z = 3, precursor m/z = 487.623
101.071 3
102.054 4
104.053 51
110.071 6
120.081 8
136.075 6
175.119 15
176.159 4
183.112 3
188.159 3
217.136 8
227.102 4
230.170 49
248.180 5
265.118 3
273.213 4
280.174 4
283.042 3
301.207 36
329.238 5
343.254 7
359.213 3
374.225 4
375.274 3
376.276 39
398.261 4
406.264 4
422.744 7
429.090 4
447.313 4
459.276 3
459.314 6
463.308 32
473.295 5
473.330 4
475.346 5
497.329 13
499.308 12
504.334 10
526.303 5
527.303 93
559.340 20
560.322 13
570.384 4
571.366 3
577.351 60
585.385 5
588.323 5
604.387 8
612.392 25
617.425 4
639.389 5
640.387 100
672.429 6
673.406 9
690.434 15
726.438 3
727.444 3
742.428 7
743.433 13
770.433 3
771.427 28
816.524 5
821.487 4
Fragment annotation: 376.276 -> y_1 +K(+229.16) | 463.308 -> y_2 +S | 577.351 -> y_3 +N | 690.434 -> y_4 +L | 301.207 -> b_1 +(+229.16)-A | 398.261 -> b_2 +P | 527.303 -> b_3 +E | 640.387 -> b_4 +I | 771.427 -> b_5 +M | 559.340 -> y_3-18 | 560.322 -> y_3-17 | 280.174 -> y_3-18(2+) | 672.429 -> y_4-18 | 673.406 -> y_4-17 | 273.213 -> a_1 | 499.308 -> a_3 | 612.392 -> a_4 | 743.433 -> a_5 | 227.102 -> PE internal | 102.054 -> E immonium | 104.053 -> M immonium | 230.170 -> whole tag
Top hit: (+229.16)-APEIMLNSK(+229.16)
Assignment confidence: near certain, 99%
Other contenders: none close
Mods: a TMT 6/10/11-plex tag on the N-terminus and a TMT 6/10/11-plex tag on K9
Molecular formula: C59[13C]8H115N13[15N]2O18S
Theoretical neutral mass: 1459.8474 Da
Explained intensity: 74%
Cleavages seen: 8 of 8
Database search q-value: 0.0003
Observed mass: 1459.847 Da
Residues whose order the peaks leave open: none

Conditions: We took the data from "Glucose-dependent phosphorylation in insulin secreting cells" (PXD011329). The biological material was derived from Rattus norvegicus. Experimental condition: strain: INS-1E; material: cell lysate; medium: Krebs-Ringer bicarbonate HEPES buffer; multiplexed conditions: high glucose 16.7 mM and low glucose 2.5 mM at 5, 30 and 60 min. The enzyme used for digestion was trypsin. Acquired on LTQ Orbitrap Elite.